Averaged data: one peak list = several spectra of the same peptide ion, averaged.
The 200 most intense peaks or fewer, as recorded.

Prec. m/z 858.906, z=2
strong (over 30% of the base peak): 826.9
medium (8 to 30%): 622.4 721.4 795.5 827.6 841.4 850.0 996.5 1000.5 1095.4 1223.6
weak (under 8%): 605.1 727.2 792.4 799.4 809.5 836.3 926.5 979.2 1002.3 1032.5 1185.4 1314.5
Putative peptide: M[Oxidation]QQEAIHAAVQAM[Oxidation]EK
How sure: 0.90
Alternatives: nothing close
Modifications: oxidation on M1 and oxidation on M13; Calculated mass: 1715.7971 Da; From protein: Dynein light chain 1, cytoplasmic (dlc2, Q9UR05); Position in protein: 13-27; Species: Schizosaccharomyces pombe; Order not shown by the fragments: M1-I6, H7-A8, A12-K15
Fragment ions:
| m/z | ion |
|---|---|
| 622.4 | y5 |
| 721.4 | y6 +V |
| 792.4 | y7 +A |
| 1000.5 | y9 +HA |
| 996.5 | b9 |
| 1095.4 | b10 +V |
| 1223.6 | b11 +Q |
| 836.3 | b7-H2O |
| 850.0 | precursor-H2O^2 |

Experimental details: The sample was prepared from Schizosaccharomyces pombe. The technique used to fragment the peptides was CID. Fragments were measured at unit resolution, so match them within 0.5 m/z.